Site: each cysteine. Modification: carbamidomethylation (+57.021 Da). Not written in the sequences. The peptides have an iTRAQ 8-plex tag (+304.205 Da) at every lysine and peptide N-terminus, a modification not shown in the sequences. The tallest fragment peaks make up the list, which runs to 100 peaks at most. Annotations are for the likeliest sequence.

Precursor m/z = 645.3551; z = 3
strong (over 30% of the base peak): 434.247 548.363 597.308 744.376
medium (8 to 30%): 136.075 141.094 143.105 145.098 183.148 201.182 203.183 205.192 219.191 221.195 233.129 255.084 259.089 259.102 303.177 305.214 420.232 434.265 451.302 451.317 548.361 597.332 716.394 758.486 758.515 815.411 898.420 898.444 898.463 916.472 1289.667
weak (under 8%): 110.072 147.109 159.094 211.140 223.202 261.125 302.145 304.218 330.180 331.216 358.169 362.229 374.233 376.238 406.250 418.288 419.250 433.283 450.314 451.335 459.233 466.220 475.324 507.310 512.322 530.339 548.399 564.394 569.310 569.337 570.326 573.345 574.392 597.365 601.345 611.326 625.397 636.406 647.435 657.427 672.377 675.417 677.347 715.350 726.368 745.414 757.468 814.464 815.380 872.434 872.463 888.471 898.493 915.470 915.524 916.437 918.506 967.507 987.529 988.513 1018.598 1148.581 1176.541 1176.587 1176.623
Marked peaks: [(548.36, "y2"), (744.38, "b3"), (434.25, "b1"), (597.31, "b2"), (451.32, "y1"), (815.41, "b4"), (898.46, "b5-H2O"), (916.47, "b5"), (136.08, "immonium Y"), (758.52, "y4"), (716.39, "a3"), (1176.59, "b7"), (406.25, "a1"), (1018.60, "y6"), (569.31, "a2"), (1148.58, "a7"), (358.17, "int PYP"), (726.37, "b3-H2O")]
Match: EYFATPYPLPK
Match confidence: 0.99
Modifications: only the fixed ones | Calculated mass: 1933.0811 Da | Mass error: -19.4 ppm | Intensity explained: 39% | Bond coverage: 8 of 10 | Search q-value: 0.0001 | Species: Arachis hypogaea

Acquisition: Organism: Arachis hypogaea. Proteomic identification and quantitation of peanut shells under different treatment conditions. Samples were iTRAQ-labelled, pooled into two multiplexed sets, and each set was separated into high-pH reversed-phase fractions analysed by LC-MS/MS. Experimental condition: run type: fraction series; material: shell; extract: high-pH reversed-phase peptide fraction; itraq channels: mixed treatment conditions. The digesting enzyme was trypsin. The data come from TripleTOF 5600.